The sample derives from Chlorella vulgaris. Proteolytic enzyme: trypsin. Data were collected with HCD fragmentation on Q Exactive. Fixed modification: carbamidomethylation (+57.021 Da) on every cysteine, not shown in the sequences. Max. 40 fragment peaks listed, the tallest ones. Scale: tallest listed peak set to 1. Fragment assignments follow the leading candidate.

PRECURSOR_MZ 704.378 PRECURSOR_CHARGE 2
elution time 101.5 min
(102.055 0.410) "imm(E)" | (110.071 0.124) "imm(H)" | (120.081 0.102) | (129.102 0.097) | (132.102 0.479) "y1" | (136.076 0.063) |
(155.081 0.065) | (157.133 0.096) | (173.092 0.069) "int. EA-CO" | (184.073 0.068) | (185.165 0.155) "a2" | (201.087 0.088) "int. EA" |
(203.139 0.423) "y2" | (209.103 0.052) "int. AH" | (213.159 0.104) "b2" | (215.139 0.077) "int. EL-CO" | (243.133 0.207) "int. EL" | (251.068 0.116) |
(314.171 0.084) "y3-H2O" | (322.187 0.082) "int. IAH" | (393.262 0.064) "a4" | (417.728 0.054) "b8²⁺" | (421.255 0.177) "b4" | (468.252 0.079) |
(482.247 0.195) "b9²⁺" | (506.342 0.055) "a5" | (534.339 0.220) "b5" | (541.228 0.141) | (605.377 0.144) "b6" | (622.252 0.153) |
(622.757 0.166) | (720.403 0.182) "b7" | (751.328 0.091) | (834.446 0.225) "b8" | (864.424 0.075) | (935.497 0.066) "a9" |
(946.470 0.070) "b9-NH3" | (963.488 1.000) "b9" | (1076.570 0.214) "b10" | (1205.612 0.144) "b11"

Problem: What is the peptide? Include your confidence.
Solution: VIAHLADNELEAL
Estimated probability: 99%
Other possibilities: none

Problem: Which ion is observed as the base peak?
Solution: The ion b9 accounts for m/z 963.488: the first 9 residues (VIAHLADNE), charge 1+.

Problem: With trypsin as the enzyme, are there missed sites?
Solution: None were missed.